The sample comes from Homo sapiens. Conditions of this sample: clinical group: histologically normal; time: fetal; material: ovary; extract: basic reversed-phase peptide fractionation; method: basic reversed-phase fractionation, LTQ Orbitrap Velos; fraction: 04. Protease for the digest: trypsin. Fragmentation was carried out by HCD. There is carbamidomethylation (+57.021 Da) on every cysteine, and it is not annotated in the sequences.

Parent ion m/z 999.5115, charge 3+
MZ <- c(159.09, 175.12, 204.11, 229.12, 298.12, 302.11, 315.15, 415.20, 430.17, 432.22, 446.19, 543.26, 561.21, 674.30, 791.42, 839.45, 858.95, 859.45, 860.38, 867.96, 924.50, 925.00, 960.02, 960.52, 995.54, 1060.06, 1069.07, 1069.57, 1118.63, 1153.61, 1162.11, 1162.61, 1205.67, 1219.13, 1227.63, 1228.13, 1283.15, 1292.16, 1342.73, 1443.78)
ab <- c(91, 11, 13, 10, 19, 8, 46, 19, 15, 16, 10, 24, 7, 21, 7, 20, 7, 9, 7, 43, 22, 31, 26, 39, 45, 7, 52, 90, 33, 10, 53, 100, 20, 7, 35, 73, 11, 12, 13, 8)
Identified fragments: y20++ isotope at 1162.61; imm W at 159.09; y19++ isotope at 1069.57; y21++ isotope at 1228.13; y20++ at 1162.11; y19++ at 1069.07; WQ internal at 315.15; y18++ at 995.54; y15++ at 867.96; y17++ isotope at 960.52; y21++ at 1227.63; y9 at 1118.63; y16++ isotope at 925.00; y17++ at 960.02; b4 at 543.26; y16++ at 924.50; b5 at 674.30; y14++ at 839.45; y10 at 1205.67; b3 at 415.20; DWQ internal at 430.17; y11 at 1342.73; y1 at 175.12; y22-NH3++ at 1283.15; WQM internal at 446.19; y20-NH3++ at 1153.61; b2 at 229.12; y15-H2O++ isotope at 859.45; DW internal at 302.11; y12 at 1443.78; y15-H2O++ at 858.95; y19-H2O++ at 1060.06; DWQM internal at 561.21; y21-NH3++ at 1219.13; b6 at 860.38
Proposed peptide: LDWQMWFAALGPHTHSPWFTSLVLR (prob. 99%)
Calculated monoisotopic mass: 2995.4956 Da; Mass error: +5.7 ppm; Intensity explained: 94%; Protein match: Lipase maturation factor 2 (LMF2, Q9BU23); Protein positions: 504-528; Observed mass: 2995.513 Da; Residues the ladder does not order: L1-D2, P12-H13, P17-L24